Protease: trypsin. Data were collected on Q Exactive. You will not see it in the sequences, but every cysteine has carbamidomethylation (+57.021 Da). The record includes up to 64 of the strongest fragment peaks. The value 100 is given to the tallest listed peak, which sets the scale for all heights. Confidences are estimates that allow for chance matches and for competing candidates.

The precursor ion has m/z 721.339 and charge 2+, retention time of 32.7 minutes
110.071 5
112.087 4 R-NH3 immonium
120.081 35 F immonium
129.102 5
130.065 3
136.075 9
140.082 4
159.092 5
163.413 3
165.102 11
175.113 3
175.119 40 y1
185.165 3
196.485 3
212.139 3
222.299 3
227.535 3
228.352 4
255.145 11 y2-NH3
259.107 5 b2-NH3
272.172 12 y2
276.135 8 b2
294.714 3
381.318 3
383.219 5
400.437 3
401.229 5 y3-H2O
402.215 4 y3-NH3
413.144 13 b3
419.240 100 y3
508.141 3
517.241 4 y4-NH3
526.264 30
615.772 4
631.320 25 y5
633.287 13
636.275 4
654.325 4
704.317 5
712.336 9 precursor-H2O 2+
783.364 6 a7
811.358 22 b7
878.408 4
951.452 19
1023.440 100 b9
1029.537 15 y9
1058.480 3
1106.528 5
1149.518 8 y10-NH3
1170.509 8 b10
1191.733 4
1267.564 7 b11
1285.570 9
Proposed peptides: {"FQDGVLEPDFPR, carrying a sodium ion in place of a proton (+21.982 Da) at an undetermined site": 0.90}
Measured neutral mass: 1440.663 Da